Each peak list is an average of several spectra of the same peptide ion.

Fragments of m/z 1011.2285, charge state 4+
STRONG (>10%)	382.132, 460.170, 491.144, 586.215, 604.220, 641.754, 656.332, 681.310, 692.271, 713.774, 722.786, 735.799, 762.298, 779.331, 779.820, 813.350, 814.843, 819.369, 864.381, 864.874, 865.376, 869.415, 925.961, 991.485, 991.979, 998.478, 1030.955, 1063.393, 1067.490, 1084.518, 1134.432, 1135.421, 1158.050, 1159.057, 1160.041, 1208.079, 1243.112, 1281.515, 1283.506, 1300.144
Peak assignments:
- y4, 656.332
- y5 +Y, 819.369
- y7 +TF, 1067.490
- y13 2+, 869.415
- y14 2+ +L, 925.961
- y15 2+ +M, 991.485
- y16 2+ +W, 1084.518
- y17 2+ +F, 1158.050
- y19 2+ +AV, 1243.112
- b5, 491.144
- b6 +I, 604.220
- b8 +SA, 762.298
- b10 +WD, 1063.393
- b11 +A, 1134.432
- b12 +F, 1281.515
- b6-H2O, 586.215
- internal SAWD, 460.170
- y15 2+ M+1, 991.979
- b11 M+1, 1135.421
Best candidate: GGTC(+57.02)DISAWDAFYLAVFWMLNTIGWVTFYWHWK, 0.90
PTMs: carbamidomethylation on C4; Chemical formula: C198H261N43O46S2; Theoretical neutral mass: 4040.8847 Da; Explained intensity: 47%; Organism: Zea mays

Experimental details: The sample was obtained from Zea mays. Precursors were fragmented using CID.